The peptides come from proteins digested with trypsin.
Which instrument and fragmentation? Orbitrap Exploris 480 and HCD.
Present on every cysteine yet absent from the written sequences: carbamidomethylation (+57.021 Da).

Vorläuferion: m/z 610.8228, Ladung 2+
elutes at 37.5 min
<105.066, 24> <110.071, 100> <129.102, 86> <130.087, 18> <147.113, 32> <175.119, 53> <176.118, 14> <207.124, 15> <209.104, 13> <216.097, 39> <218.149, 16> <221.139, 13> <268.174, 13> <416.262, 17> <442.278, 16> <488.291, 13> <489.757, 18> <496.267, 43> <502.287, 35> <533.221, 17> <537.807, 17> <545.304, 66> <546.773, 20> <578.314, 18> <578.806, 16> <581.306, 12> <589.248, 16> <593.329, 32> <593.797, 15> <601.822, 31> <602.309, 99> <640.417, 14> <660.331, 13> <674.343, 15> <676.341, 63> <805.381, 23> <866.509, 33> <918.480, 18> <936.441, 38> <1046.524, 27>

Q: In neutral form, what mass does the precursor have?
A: M = (m/z − 1.00728) × 2 = 1219.631 Da.

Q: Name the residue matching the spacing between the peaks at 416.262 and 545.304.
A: The gap amounts to 129.042; the matching residue is glutamate (E) at residue mass 129.043.

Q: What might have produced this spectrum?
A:
1. KRFEDELQR (near certain)

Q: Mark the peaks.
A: 175.119 y1 | 268.174 b2-NH3 | 416.262 y3 | 545.304 y4 | 546.773 y8^2 | 601.822 precursor-H2O^2 | 602.309 precursor-NH3^2 | 660.331 y5 | 676.341 b5 | 805.381 b6 | 936.441 y7 | 1046.524 b8

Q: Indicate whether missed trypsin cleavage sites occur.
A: 2, C-terminal to K1 and R2.